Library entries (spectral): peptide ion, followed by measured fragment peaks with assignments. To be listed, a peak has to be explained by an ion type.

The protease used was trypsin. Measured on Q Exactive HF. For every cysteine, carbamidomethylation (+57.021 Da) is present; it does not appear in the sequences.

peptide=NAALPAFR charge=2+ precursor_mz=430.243
- 86.097,999 <Imm-L/I>
- 490.277,438 <y4+>
- 158.092,285 <a2+>
- 186.087,267 <b2+>
- 175.119,201 <y1+>
- 70.066,198 <Imm-P>
- 257.125,178 <b3+>
- 674.397,136 <y6+>
- 120.081,119 <Imm-F>
- 245.643,98 <y4++>
- 603.362,98 <y5+>
- 473.253,72 <y4-NH3+>
- 87.056,71 <a1+>
- 240.098,56 <b3-NH3+>
- 229.131,38 <a3+>
- 169.097,37 <int(PA)>
- 169.061,37 <b2-NH3+>
Confidence in the match: probable

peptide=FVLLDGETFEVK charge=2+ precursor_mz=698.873
- 120.081,999 <Imm-F>
- 219.149,857 <a2+>
- 247.144,670 <b2+>
- 924.432,347 <y8+>
- 129.102,296 <y1-H2O+>
- 1037.508,238 <y9+>
- 1150.606,216 <y10+>
- 360.229,193 <b3+>
- 199.180,187 <int(LL-CO)>
- 147.113,181 <y1+>
- 809.398,155 <y7+>
- 201.123,148 <int(LD-CO)>
- 130.086,113 <y1-NH3+>
- 185.163,59 <int(VL-CO)>
- 246.180,59 <y2+>
- 522.287,54 <y4+>
- 623.342,54 <y5+>
- 229.117,53 <int(LD)>
- 227.176,50 <int(LL)>
- 357.214,46 <y3-H2O+>
- 213.161,39 <int(VL)>
- 102.055,36 <Imm-E>
- 302.098,33 <int(DGE)>
Confidence in the match: confident

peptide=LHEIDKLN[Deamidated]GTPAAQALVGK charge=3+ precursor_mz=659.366
- 251.150,999 <b2+>
- 399.259,885 <y4-NH3+>
- 286.175,759 <y3-NH3+>
- 854.507,604 <y9+>
- 204.134,434 <y2+>
- 427.757,391 <y9++>
- 380.192,360 <b3+>
- 1127.601,257 <y12+>
- 303.202,245 <y3+>
- 1012.579,240 <y11+>
- 686.419,240 <y7+>
- 223.155,238 <a2+>
- 147.112,209 <y1+>
- 608.304,164 <b5+>
- 482.755,159 <b8++>
- 757.452,154 <y8+>
- 863.475,146 <y17++>
- 552.315,139 <int(PAAQAL)>
- 621.670,132 <y18+++>
- 736.398,128 <b6+>
- 487.325,116 <y5+>
- 439.227,107 <int(PAAQA)>
- 186.123,105 <y2-H2O+>
Confidence in the match: confident

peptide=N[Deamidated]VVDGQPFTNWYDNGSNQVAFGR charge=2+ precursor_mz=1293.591
- 1972.893,999 <y17+>
- 1327.605,715 <y12+>
- 450.245,643 <y4+>
- 1164.541,504 <y11+>
- 1049.504,488 <y10+>
- 232.140,460 <y2+>
- 215.102,457 <b2+>
- 935.472,441 <y9+>
- 1514.667,390 <y13+ M+1>
- 379.209,372 <y3+>
- 1628.704,331 <y14+ M+1>
- 1513.668,330 <y13+>
- 1627.707,256 <y14+>
- 1955.831,231 <y17-NH3+>
- 187.107,226 <a2+>
- 978.427,225 <y17-NH3++>
- 1728.743,222 <y15+>
- 549.311,185 <y5+>
- 429.198,171 <b4+>
- 400.182,118 <int(VDGQ)>
- 986.942,114 <y17++>
- 614.276,97 <b6+>
- 878.444,94 <y8+>
- 677.369,89 <y6+>
- 646.294,84 <int(PFTNW)>
- 460.217,80 <int(PFTN)>
- 1310.563,74 <y12-NH3+>
- 486.224,67 <b5+>
- 346.176,67 <int(PFT)>
- 1610.679,64 <y14-NH3+>
- 314.168,61 <b3+>
- 1875.822,58 <y16+>
Confidence in the match: probable

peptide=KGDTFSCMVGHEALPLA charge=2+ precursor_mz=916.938
- 710.801,999 <b13++>
- 300.191,680 <y3+>
- 1533.686,415 <b14+>
- 767.343,263 <b14++>
- 610.764,209 <b11++>
- 1420.601,204 <b13+>
- 1026.427,179 <b9+>
- 1083.460,131 <b10+>
- 701.791,113 <b13-H2O++>
- 413.273,95 <y4+>
- 203.138,95 <y2+>
- 1220.510,90 <b11+>
- 395.167,77 <int(GHEA)>
- 927.360,76 <b8+>
- 815.864,71 <b15++>
- 301.151,66 <b3+>
- 1349.552,66 <b12+>
- 1515.643,64 <b14-H2O+>
- 758.333,39 <b14-H2O++>
- 907.936,26 <precursor-H2O++>
Confidence in the match: confident

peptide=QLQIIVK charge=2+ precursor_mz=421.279
- 86.097,999 <Imm-L/I>
- 199.180,398 <int(II-CO)>
- 147.113,335 <y1+>
- 412.273,231 <precursor-H2O++>
- 246.181,227 <y2+>
- 353.181,208 <b3-NH3+>
- 72.081,207 <Imm-V>
- 101.071,198 <a1+>
- 129.102,180 <y1-H2O+>
- 465.281,172 <b4-H2O+>
- 130.086,157 <y1-NH3+>
- 84.081,135 <Imm-K-NH3>
- 359.265,132 <y3+>
- 84.045,124 <Imm-Q-NH3>
- 214.155,107 <a2+>
- 227.175,100 <int(II)>
- 578.365,93 <b5-H2O+>
- 472.351,88 <y4+>
- 242.149,87 <b2+>
- 352.197,78 <b3-H2O+>
- 225.123,71 <b2-NH3+>
- 583.381,62 <y5-NH3+>
- 224.139,59 <b2-H2O+>
- 600.407,59 <y5+>
- 228.170,37 <y2-H2O+>
- 355.234,36 <int(LQI)>
- 185.164,34 <int(IV-CO)>
- 213.160,22 <int(IV)>
Confidence in the match: confident